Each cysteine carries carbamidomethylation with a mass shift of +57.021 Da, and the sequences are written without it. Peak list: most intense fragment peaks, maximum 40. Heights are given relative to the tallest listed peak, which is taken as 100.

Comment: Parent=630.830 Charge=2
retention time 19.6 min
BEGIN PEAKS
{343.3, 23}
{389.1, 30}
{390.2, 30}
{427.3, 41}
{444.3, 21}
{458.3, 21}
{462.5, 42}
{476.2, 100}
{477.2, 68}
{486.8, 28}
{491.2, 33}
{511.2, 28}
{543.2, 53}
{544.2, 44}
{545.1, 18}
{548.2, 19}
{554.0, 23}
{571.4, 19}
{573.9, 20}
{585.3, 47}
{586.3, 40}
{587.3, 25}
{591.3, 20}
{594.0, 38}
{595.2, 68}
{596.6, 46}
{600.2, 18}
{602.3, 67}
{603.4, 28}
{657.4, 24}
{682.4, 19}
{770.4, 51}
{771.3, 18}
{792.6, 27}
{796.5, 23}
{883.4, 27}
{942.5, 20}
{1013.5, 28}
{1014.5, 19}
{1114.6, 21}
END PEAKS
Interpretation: RADNEAITAATK
Assignment confidence: firm, 99%
Calculated monoisotopic mass: 1259.6470 Da | Matched intensity: 18% | Bond coverage: 6 of 11 | Source protein: Citrate synthase (TCDM_02367, V5BWC7) | Residues: 140-151 | Organism: Trypanosoma cruzi | Precursor neutral mass: 1259.645 Da | Order not fixed by the main ion series: R1-D3, N4-A6, T8-A9
Explained peaks: 491.2 y5 | 343.3 b3 | 657.4 b6 | 770.4 b7 | 942.5 b9 | 1013.5 b10 | 1114.6 b11 | 771.3 b7 M+1 | 1014.5 b10 M+1

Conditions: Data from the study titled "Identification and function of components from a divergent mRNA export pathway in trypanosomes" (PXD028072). Species sampled: Trypanosoma cruzi Dm28c. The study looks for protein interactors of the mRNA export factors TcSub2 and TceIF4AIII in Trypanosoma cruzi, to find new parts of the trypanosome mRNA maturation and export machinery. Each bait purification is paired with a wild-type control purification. Sample conditions: strain: Dm28c; treatment: pull-down bait TceIF4AIII. The enzyme used for digestion was trypsin. Which instrument? LTQ Orbitrap XL ETD. Fragments were measured at unit resolution, so match them within 0.5 m/z.